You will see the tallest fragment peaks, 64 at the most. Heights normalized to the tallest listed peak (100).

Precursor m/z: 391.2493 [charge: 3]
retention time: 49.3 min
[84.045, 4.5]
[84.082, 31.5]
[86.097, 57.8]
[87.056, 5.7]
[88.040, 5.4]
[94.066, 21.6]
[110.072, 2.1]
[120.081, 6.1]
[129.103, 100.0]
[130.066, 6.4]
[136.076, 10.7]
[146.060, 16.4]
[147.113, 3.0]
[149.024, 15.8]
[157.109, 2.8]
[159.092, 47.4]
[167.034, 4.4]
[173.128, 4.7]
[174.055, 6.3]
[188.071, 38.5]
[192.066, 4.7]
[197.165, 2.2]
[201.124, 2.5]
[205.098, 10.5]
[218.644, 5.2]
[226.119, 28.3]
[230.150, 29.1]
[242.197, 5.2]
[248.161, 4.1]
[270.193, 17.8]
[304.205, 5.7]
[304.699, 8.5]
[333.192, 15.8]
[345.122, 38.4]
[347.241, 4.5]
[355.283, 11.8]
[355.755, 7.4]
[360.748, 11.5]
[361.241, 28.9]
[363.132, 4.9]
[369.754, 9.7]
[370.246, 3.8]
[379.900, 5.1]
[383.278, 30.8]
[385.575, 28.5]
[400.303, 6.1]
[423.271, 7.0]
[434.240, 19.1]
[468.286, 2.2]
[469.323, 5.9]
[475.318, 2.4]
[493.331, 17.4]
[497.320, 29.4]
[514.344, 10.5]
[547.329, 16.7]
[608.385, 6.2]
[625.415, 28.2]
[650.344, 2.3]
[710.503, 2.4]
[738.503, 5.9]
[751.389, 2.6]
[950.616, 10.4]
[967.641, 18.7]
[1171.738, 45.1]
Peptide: RILNKLTKW
Probability correct: 50%
Could also be: RLLNKLTKW 50%
These differ only by I and L, which have the same mass.
Fragment matches under the best match:
84.08 → imm(K-NH3)
86.10 → imm(L/I)
87.06 → imm(N)
159.09 → imm(W)
205.10 → y1
230.15 → int. TK
242.20 → a2
270.19 → b2
304.21 → b5-H2O++
304.70 → b5-NH3++
333.19 → y2
355.28 → a3
360.75 → b6-H2O++
361.24 → b6-NH3++
369.75 → b6++
383.28 → b3
385.58 → precursor-NH3+++
434.24 → y3
469.32 → a4
475.32 → b8-H2O++
497.32 → b4
547.33 → y4
608.39 → b5-NH3
625.42 → b5
710.50 → a6
738.50 → b6
950.62 → b8-NH3
967.64 → b8
1171.74 → precursor

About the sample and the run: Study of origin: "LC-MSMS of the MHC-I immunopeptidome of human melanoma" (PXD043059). This sample is of Homo sapiens origin. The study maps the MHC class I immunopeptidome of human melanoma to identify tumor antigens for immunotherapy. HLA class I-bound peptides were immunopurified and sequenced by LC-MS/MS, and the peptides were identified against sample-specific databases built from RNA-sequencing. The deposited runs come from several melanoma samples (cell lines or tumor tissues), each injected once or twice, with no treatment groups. The spectra come from peptides that were not subjected to protease digestion. Data acquired on orbitrap.